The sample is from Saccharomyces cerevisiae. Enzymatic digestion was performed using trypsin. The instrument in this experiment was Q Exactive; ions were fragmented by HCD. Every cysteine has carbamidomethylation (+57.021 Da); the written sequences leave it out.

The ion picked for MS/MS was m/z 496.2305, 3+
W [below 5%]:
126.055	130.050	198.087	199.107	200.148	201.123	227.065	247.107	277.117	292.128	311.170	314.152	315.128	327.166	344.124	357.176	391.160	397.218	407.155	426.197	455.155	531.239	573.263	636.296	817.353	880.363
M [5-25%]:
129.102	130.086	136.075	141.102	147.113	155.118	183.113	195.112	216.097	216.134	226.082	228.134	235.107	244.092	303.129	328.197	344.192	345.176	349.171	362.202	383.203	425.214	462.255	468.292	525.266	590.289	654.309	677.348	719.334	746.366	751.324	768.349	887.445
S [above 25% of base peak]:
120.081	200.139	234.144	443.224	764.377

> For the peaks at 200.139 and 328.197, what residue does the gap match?
With a residue mass of 128.059, glutamine (Q) matches the gap of 128.058.

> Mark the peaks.
F immonium 120.081, y1-18 129.102, y1-17 130.086, Y immonium 136.075, y1 147.113, b2-17 183.113, QS-18 internal 198.087, b2 200.139, QS internal 216.097, y2-18 216.134, y2 234.144, QD internal 244.092, FE internal 277.117, YQ internal 292.128, b3-17 311.170, AQD internal 315.128, b3 328.197, y3-18 344.192, y3-17 345.176, y3 362.202, QDF internal 391.160, NEY internal 407.155, b4-18 425.214, b4-17 426.197, b4 443.224, y4 525.266, b5-17 573.263, b5 590.289, y5-18 636.296, y5 654.309, b6 719.334, y6-17 751.324, y6 768.349, y7-17 880.363

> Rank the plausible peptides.
* KAQDFENEYQSK (confidence 99%)
Probable second peptide in the scan: NISSQLDSK [z=2] - b2 228.134, y3 349.171, y4 462.255, y6 677.348, y7 764.377